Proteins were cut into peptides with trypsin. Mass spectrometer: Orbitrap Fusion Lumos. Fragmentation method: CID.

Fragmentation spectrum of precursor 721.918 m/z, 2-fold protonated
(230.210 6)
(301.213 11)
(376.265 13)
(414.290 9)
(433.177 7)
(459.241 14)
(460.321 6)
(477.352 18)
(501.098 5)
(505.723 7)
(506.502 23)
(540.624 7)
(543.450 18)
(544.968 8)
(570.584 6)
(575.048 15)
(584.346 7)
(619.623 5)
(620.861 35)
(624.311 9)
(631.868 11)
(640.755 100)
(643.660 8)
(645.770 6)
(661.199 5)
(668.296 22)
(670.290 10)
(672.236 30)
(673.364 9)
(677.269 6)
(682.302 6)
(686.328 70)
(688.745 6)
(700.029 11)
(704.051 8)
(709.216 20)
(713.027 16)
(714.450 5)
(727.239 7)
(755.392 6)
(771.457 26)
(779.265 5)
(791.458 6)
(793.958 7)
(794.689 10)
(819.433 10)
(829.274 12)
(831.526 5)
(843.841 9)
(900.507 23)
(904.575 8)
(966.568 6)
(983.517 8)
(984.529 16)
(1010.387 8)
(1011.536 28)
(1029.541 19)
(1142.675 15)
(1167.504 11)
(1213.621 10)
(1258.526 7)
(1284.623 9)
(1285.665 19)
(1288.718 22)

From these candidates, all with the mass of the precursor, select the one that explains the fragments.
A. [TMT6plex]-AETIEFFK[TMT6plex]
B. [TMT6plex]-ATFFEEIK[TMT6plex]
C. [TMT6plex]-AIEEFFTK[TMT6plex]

Choice C, [TMT6plex]-AIEEFFTK[TMT6plex]. Matched fragment ions of the b and y series: 3 for A, 3 for B and 8 for C.

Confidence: near certain, 99%
Peak annotations: [(301.213, "b1+"), (376.265, "y1+"), (414.290, "b2+"), (771.457, "y4+"), (791.458, "a5+"), (819.433, "b5+"), (900.507, "y5+"), (1011.536, "y6-H2O+"), (1029.541, "y6+"), (1142.675, "y7+")]